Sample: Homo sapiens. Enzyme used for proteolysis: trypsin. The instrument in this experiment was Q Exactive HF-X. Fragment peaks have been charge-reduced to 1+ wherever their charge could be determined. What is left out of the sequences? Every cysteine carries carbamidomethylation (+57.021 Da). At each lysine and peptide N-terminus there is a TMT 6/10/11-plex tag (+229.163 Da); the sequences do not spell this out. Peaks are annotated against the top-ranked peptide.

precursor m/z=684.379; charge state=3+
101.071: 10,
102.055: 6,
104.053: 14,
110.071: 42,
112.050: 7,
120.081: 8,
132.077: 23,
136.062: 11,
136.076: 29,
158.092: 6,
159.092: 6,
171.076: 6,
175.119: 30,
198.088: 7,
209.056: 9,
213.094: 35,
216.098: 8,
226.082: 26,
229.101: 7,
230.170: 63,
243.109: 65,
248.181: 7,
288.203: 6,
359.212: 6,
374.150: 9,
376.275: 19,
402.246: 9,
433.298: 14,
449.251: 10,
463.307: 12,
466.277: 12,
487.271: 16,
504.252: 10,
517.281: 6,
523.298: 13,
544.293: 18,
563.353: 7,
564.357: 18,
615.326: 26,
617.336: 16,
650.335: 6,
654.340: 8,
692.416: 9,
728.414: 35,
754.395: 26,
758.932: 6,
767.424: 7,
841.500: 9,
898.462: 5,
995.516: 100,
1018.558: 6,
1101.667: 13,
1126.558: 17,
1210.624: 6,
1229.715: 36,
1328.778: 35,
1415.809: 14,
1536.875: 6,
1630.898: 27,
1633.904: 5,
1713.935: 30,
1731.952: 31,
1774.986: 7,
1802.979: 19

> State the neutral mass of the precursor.
The calculation (m/z − 1.00728) × 3 returns 2050.115 Da.

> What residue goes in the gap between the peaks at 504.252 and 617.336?
Gap of 113.084 observed, consistent with residue mass 113.084 for leucine or isoleucine (L/I).

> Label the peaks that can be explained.
y1+ (175.119), y4+ (504.252), y5+ (617.336), y6+ (754.395), y11+ (1210.624), b1+ (359.212), b3+ (544.293), b4+ (615.326), b5+ (728.414), b6+ (841.500), y1-NH3+ (158.092), int ANG (243.109), imm(Q) (101.071), imm(E) (102.055), imm(H) (110.071), cleaved tag (230.170)

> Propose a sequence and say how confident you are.
ENAALLTANGLHLSQNR
Confidence: 0.99

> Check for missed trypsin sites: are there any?
No site was missed.

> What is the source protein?
Synaptopodin (SYNPO, Q8N3V7), residues 276 to 292.

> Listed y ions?
y1, y4, y5, y6 and y11.